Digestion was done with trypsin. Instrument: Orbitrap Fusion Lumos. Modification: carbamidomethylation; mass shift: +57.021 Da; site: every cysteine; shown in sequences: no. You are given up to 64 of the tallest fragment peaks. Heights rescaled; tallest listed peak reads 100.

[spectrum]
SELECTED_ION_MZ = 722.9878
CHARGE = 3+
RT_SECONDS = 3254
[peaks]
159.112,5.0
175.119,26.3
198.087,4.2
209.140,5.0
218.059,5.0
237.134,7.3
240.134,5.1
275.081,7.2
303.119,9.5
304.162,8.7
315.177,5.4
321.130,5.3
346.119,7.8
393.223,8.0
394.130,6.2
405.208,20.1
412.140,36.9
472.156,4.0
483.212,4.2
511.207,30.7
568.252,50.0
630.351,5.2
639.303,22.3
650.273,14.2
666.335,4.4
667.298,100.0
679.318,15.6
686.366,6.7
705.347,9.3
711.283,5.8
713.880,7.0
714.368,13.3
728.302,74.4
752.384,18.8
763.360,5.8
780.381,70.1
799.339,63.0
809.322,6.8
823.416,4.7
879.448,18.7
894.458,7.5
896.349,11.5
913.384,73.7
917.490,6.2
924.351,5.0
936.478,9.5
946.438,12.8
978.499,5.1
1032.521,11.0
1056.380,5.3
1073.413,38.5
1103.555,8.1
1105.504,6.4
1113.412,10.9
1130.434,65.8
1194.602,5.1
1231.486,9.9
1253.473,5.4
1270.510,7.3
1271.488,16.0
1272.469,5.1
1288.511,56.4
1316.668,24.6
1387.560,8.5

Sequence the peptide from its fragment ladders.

The precursor at m/z 722.9878 with charge 3+ has a neutral mass of 2165.942 Da.

Take water plus a proton (19.018) as the start and read the y series from the C-terminus:
y1 175.119: +156.101 = R
y2 304.162: +129.043 = E
y3 405.208: +101.046 = T
y5 728.302: +323.094 = possibly C(+57.02) + Y
y6 799.339: +71.037 = A
y7 913.384: +114.045 = N
y8 1073.413: +160.029 = C(+57.02)
y9 1130.434: +57.021 = G
y10 1231.486: +101.052 = T
y11 1288.511: +57.025 = G
y12 1387.560: +99.049 = V
Final y -> MH+: 779.39 = a gap, not read here

For the b series, read from the N-terminus and start from a proton (1.007):
b2 275.081: +274.074 = possibly C(+57.02) + N
b3 412.140: +137.059 = H
b4 511.207: +99.067 = V
b(n) 667.298: +156.091 = possibly R, or G + V
b(n) 780.381: +113.083 = L/I
b(n) 879.448: +99.067 = V
b(n) 936.478: +57.030 = G

Reading, N- to C-terminus: [gap 274.074]HV[gap 156.091]LVGTGCNA[gap 323.094]TER (unresolved stretches are given as masses). Read L as L or I.

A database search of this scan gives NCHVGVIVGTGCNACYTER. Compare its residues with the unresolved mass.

274.074 = NC[Carbamidomethyl] (calculated 274.074)
156.091 = GV (calculated 156.090)
323.094 = C[Carbamidomethyl]Y (calculated 323.094)
The peptide's calculated mass is 2165.940 Da.

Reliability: very high
Fragment annotation: y1 at 175.119 | HV-CO internal at 209.140 | GC internal at 218.059 | HV internal at 237.134 | b2 at 275.081 | y2 at 304.162 | CNA internal at 346.119 | HVGV internal at 393.223 | b3-H2O at 394.130 | y3 at 405.208 | b3 at 412.140 | a4 at 483.212 | b4 at 511.207 | a6 at 639.303 | b6-NH3 at 650.273 | b6 at 667.298 | y5-NH3 at 711.283 | y5 at 728.302 | a7 at 752.384 | b7-NH3 at 763.360 | b7 at 780.381 | y6 at 799.339 | b8 at 879.448 | y7-NH3 at 896.349 | y7 at 913.384 | b9 at 936.478 | y8-NH3 at 1056.380 | y8 at 1073.413 | y9-NH3 at 1113.412 | y9 at 1130.434 | y10 at 1231.486 | y11 at 1288.511 | y12 at 1387.560